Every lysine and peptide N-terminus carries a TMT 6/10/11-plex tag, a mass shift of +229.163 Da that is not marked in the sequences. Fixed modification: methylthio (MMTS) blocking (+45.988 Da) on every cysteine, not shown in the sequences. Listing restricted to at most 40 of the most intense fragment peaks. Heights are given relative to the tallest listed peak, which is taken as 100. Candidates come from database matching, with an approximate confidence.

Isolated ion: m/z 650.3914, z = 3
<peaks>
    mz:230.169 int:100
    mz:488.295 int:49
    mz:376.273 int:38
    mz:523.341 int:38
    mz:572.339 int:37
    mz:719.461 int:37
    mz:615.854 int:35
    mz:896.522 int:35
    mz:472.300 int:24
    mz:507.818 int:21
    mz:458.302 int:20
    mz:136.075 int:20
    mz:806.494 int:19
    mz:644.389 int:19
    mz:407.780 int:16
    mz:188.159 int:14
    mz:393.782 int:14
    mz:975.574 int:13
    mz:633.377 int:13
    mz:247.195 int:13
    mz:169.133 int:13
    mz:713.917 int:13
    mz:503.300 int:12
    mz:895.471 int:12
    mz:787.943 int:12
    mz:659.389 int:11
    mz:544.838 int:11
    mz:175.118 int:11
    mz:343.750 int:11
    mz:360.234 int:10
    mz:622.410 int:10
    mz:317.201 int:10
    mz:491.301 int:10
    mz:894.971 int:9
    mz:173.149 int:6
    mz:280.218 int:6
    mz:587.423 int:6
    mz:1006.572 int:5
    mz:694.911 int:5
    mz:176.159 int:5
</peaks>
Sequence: KVQEAESPVFK
Reliability: confident, 99%
Next best: none
Modified residues: only the fixed ones
Precursor mass error: -4.0 ppm
Protein: Sodium-dependent phosphate transporter 2 (Slc20a2, Q63488)
Protein positions: 262-272
Protein's organism: Rattus norvegicus
Neutral mass: 1948.152 Da
Fragment annotation:
m/z 230.169: cleaved tag
m/z 343.750: b2++
m/z 360.234: y4++
m/z 376.273: y1+
m/z 407.780: b3++
m/z 472.300: b4++
m/z 507.818: b5++
m/z 523.341: y2+
m/z 572.339: b6++
m/z 587.423: b1+
m/z 615.854: b7++
m/z 622.410: y3+
m/z 644.389: precursor-H2O+++
m/z 713.917: b9++
m/z 719.461: y4+
m/z 806.494: y5+
m/z 1006.572: y7+

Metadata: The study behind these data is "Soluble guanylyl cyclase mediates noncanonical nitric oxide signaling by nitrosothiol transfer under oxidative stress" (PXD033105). Species in the dataset: Mus musculus and Rattus norvegicus. Protein cleavage by trypsin. The instrument in this experiment was Q Exactive HF.